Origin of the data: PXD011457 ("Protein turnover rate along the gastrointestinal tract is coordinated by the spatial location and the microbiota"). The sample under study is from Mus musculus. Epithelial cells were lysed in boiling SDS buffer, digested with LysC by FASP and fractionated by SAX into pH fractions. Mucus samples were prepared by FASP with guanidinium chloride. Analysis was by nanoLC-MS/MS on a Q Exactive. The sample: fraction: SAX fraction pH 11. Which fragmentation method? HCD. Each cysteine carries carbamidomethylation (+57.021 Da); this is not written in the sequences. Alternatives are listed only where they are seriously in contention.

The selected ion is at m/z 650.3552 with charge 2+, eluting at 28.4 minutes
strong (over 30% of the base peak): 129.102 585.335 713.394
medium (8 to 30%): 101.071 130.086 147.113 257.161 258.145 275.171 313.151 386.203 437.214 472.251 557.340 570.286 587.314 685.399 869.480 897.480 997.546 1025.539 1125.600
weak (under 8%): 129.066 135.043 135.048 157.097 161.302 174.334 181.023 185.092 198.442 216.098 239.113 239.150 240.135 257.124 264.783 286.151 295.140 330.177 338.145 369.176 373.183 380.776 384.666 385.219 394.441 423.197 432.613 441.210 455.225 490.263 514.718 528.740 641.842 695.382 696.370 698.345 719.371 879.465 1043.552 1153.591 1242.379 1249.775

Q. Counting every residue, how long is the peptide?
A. Peptide length = 11 residues.

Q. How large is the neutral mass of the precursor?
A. First m/z − 1.00728, then × 2: 1298.696 Da.

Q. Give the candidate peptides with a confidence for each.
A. (+42.01)-SRSVLQPSQQK
Estimated confidence: 99%
Alternative assignments: none found

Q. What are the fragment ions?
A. 147.113 y1 +K | 275.171 y2 +Q | 490.263 y4 +SQ | 587.314 y5 +P | 286.151 b2 +(+42.01)-SR | 373.183 b3 +S | 472.251 b4 +V | 585.335 b5 +L | 713.394 b6 +Q | 897.480 b8 +PS | 1025.539 b9 +Q | 1153.591 b10 +Q | 129.102 y1-18 | 130.086 y1-17 | 257.161 y2-18 | 258.145 y2-17 | 385.219 y3-18 | 386.203 y3-17 | 570.286 y5-17 | 698.345 y6-17 | 455.225 b4-17 | 695.382 b6-18 | 696.370 b6-17 | 879.465 b8-18 | 557.340 a5 | 685.399 a6 | 869.480 a8 | 997.546 a9 | 1125.600 a10 | 641.842 precursor-17^2 | 157.097 internal PS-28 | 185.092 internal PS | 216.098 internal SQ | 257.124 internal QQ | 295.140 internal QPS-18 | 313.151 internal QPS | 441.210 internal QPSQ | 101.071 imm. Q

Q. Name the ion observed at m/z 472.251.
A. m/z 472.251 is assigned as b4, that is, the first 4 residues (SRSV), charge 1+.

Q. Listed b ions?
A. b2, b3, b4, b5, b6, b8, b9 and b10.

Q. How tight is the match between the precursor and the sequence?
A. +1.2 ppm, based on a calculated m/z of 650.3544.

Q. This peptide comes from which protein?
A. Nck-associated protein 1 (Nckap1, P28660), residues 2 to 12.